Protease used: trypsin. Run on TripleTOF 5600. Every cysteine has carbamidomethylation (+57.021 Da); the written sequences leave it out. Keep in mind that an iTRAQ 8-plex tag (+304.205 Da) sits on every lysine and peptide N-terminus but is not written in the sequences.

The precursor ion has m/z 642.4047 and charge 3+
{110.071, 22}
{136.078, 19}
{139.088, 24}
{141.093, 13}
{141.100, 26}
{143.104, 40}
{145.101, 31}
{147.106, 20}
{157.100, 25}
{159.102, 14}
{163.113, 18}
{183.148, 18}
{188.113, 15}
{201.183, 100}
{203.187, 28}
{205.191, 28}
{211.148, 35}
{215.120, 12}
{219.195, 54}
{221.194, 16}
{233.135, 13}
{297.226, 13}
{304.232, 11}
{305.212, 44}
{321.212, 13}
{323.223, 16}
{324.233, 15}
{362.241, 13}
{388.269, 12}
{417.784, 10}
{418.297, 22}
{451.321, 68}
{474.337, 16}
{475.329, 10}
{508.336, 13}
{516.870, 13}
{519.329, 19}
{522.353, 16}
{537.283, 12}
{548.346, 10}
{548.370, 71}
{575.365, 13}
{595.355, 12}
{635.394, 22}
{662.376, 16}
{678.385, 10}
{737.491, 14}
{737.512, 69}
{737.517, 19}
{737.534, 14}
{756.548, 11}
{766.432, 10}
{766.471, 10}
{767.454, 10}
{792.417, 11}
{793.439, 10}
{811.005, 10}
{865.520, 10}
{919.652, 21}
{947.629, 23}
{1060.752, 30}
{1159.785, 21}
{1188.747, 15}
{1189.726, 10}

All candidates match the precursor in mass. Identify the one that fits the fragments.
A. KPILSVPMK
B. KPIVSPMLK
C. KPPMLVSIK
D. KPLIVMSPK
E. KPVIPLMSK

KPLIVMSPK, listed as D. How many b and y ions does each candidate match? 7 for A, 5 for B, 4 for C, 11 for D and 4 for E.

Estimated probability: 0.99
Peak assignments: 305.212 whole tag, 417.784 b2²⁺, 451.321 y1, 474.337 b3²⁺, 522.353 b4-NH3²⁺, 548.370 y2, 635.394 y3, 737.512 b1, 766.432 y4, 865.520 y5, 919.652 a3, 1060.752 b4, 1159.785 b5, 1188.747 y8